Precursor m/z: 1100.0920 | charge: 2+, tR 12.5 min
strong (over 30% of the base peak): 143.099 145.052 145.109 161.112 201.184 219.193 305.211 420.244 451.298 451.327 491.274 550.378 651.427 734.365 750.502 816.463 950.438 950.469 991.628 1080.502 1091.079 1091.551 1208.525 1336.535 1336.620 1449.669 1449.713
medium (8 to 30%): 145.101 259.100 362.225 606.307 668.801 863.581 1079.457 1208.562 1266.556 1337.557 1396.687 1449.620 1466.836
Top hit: [iTRAQ8plex]-GENESEEEGAIVTVK[iTRAQ8plex], probability 0.99
Modified residues: an iTRAQ 8-plex tag on the N-terminus and an iTRAQ 8-plex tag on K15 | Precursor mass error: +7.6 ppm | Explained intensity: 44% | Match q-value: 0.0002 | Order not fixed by the main ion series: G1-E2, N3-E4, S5-E6, G9-A10
What each peak is: 305.21 (tag ion), 451.33 (y1), 491.27 (b2), 550.38 (y2), 651.43 (y3), 734.37 (b4), 750.50 (y4), 863.58 (y5), 950.44 (b6), 991.63 (y7), 1091.08 (p-H2O 2+), 1091.55 (p-NH3 2+), 1208.53 (b8), 1449.67 (b11)

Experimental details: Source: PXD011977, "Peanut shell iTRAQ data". The sample under study is from Arachis hypogaea. iTRAQ-labelled peptides pooled, fractionated by high-pH (pH 9.8) reversed-phase HPLC on a Prominence system, fractions analysed on a TripleTOF 5600. Sample conditions: run type: fraction series; material: shell; extract: high-pH reversed-phase peptide fraction; itraq channels: mixed treatment conditions. Protein digestion was performed with trypsin. MS/MS acquired on TripleTOF 5600.